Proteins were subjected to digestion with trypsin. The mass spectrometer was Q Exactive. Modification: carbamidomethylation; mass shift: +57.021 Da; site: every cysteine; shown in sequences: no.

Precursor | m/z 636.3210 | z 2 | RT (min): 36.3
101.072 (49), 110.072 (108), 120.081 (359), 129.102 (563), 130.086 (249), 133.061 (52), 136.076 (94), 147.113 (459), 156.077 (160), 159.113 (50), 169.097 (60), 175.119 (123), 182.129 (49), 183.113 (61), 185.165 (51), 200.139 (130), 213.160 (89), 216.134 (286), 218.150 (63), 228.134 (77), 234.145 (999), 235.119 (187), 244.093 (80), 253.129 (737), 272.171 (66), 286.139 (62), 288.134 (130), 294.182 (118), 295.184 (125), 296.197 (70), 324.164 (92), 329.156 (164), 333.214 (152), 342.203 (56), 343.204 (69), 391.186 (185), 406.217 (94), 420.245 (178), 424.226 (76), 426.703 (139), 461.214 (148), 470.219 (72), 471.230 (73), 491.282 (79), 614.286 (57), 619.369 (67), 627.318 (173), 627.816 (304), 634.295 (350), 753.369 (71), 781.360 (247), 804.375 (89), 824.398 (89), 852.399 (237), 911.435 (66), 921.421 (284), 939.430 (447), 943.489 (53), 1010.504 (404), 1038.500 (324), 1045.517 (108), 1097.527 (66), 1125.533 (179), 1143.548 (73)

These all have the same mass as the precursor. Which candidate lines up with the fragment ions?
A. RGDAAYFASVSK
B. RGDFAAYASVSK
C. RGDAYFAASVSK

RGDAAYFASVSK, labeled A.

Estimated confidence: almost certain, 99%
What each peak is: Imm-F = 120.081 | y1-18 = 129.102 | y1-17 = 130.086 | Imm-Y = 136.076 | y1 = 147.113 | y2-18 = 216.134 | y2 = 234.145 | internal GDA = 244.093 | b3 = 329.156 | y3 = 333.214 | b7^2 = 391.186 | y4 = 420.245 | b8^2 = 426.703 | b9-18^2 = 461.214 | b9^2 = 470.219 | b5 = 471.230 | y5 = 491.282 | p-18^2 = 627.318 | b6 = 634.295 | a7 = 753.369 | b7 = 781.360 | b8 = 852.399 | a9 = 911.435 | b9-18 = 921.421 | b9 = 939.430 | y9 = 943.489 | a10 = 1010.504 | b10 = 1038.500 | y11-18 = 1097.527 | b11 = 1125.533